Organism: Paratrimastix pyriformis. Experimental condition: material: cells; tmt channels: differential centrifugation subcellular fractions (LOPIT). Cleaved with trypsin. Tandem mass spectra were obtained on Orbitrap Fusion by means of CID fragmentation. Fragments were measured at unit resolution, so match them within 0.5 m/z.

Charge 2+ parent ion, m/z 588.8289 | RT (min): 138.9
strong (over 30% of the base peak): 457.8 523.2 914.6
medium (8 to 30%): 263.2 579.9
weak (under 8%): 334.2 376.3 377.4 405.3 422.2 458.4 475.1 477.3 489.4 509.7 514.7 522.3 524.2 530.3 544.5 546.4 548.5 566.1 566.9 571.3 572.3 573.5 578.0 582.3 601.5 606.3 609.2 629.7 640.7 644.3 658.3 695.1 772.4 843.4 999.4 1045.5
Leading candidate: [TMT6plex]-DILSNAAML - 99%
PTMs: a TMT 6/10/11-plex tag on the N-terminus; Molecular formula: C48[13C]4H90N11[15N]O16S; Monoisotopic mass: 1175.6423 Da; Mass error: +0.8 ppm; Observed mass: 1175.643 Da
Assigned peaks:
263.2,y2
334.2,y3
458.4,b2
571.3,b3
572.3,b3 iso1
579.9,prec-H2O++
772.4,b5
843.4,b6
914.6,b7
1045.5,b8